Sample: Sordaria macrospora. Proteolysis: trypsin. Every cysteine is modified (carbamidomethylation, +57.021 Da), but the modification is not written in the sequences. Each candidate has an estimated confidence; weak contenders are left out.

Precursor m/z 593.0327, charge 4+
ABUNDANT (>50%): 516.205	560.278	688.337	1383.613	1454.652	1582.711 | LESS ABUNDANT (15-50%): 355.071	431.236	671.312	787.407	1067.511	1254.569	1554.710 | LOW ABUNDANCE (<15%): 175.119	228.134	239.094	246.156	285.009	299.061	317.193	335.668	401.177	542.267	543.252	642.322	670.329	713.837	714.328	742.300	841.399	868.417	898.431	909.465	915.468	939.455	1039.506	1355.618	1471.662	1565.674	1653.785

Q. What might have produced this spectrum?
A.
1. RDEDPEVREQEAQVQENAAR	99%

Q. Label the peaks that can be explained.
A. y1 (175.119), int(QV) (228.134), y2 (246.156), y3 (317.193), y6-H2O++ (335.668), b3 (401.177), y4 (431.236), b4 (516.205), y5-H2O (542.267), y5-NH3 (543.252), y5 (560.278), y6-H2O (670.329), y6-NH3 (671.312), y6 (688.337), b6 (742.300), y7 (787.407), b14++ (841.399), y8-NH3 (898.431), y8 (915.468), b10 (1254.569), y12-NH3 (1355.618), b11 (1383.613), b12 (1454.652), a13 (1554.710), b13-NH3 (1565.674), b13 (1582.711)

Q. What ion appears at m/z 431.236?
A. The peak at m/z 431.236 belongs to y4, i.e. the last 4 residues (NAAR), charge 1+.

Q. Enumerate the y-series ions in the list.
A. y1, y2, y3, y4, y5, y6, y7 and y8.

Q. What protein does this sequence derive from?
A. SH3 domain-containing protein (SMACR_07376, A0A8S8ZRZ9), residues 249 to 268.

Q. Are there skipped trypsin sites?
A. Total missed: 2 (after R1 and R8).